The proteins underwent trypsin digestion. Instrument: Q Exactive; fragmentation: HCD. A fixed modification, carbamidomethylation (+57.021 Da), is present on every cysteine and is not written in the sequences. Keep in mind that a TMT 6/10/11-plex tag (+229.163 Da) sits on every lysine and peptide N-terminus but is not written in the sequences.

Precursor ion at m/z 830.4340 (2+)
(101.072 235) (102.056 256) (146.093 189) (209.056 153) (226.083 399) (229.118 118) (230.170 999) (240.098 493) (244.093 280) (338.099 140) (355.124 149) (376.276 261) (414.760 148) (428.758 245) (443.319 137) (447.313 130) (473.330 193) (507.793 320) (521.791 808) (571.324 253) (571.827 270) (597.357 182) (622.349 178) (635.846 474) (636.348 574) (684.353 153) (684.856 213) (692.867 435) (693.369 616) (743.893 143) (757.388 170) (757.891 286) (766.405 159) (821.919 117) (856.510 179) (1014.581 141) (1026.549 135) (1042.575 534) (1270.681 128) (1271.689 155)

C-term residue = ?
Glutamine, written Q.

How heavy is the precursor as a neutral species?
A neutral mass of 1658.853 Da follows from (m/z − 1.00728) × 2.

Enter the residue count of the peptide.
Peptide length = 12 residues.

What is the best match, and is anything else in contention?
VRELEGEVENEQ - 0.90

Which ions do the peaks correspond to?
immonium Q	101.072
immonium E	102.056
cleaved tag	230.170
b7++	521.791
b8++	571.324
b8++ isotope	571.827
b3-NH3	597.357
b9++	635.846
b9++ isotope	636.348
b10-NH3++	684.353
b10-NH3++ isotope	684.856
b10++	692.867
b10++ isotope	693.369
b11++	757.388
b11++ isotope	757.891
b5	856.510
a7	1014.581
b7	1042.575
b9	1270.681
b9 isotope	1271.689

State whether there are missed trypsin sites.
1 missed: after R2.

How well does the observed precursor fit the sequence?
Against the calculated m/z of 830.4230, the error is +13.3 ppm.